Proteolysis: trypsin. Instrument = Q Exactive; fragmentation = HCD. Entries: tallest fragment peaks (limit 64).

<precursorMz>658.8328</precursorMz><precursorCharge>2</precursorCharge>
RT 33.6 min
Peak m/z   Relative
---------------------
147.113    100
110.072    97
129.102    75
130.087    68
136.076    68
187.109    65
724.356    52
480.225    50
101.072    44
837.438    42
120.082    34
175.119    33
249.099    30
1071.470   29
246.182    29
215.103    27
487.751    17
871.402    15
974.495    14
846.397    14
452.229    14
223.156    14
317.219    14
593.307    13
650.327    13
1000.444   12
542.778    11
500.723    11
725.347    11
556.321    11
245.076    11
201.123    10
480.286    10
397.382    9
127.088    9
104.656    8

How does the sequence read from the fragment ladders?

Precursor neutral mass is 1315.651 Da (m/z 658.8328, charge state 2+).

y ions, from the C-terminus, starting at water plus a proton (19.018):
y1 147.113: +128.095 = K
y2 246.182: +99.069 = V
y3 317.219: +71.037 = A
y(n) 724.356: +407.137 = an unassigned stretch
y(n) 837.438: +113.082 = L/I
y(n) 974.495: +137.057 = H
Mass difference, last y ion to MH+: 342.16 = perhaps R + W (order unknown)

The b series is read from the N-terminus and starts from a proton (1.007):
b2 215.103: +214.096 = perhaps D + V (order unknown)
b4 480.225: +265.122 = perhaps H + Q (order unknown)
b5 593.307: +113.082 = L/I
b7 871.402: +278.095 = perhaps D + Y, or F + M, or M + M(+15.99) (order unknown)
b8 1000.444: +129.042 = E
b9 1071.470: +71.026 = A
Delta (MH+ - H2O - last b): 227.18 = perhaps K + V (order unknown)

From b 215.103, y 974.495 and the neutral mass: 128.07 = Q

Together the steps give [214.096 Da]QHL[278.095 Da]EAVK, with each open stretch written as its mass. Leu and Ile weigh the same, so both are written L.

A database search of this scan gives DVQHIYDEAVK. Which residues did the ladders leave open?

- DV: calculated 214.095, observed 214.096
- YD: calculated 278.090, observed 278.095
The whole peptide comes to 1315.641 Da, against 1315.651 measured.

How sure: 0.99
Annotation: imm Q at 101.072, imm H at 110.072, y1-H2O at 129.102, y1-NH3 at 130.087, imm Y at 136.076, y1 at 147.113, a2 at 187.109, b2 at 215.103, int(DE) at 245.076, y2 at 246.182, y3 at 317.219, a4 at 452.229, b4 at 480.225, y8^2 at 487.751, b8^2 at 500.723, y9-H2O^2 at 542.778, b5 at 593.307, y6 at 724.356, y7 at 837.438, b7 at 871.402, y8 at 974.495, b8 at 1000.444, b9 at 1071.470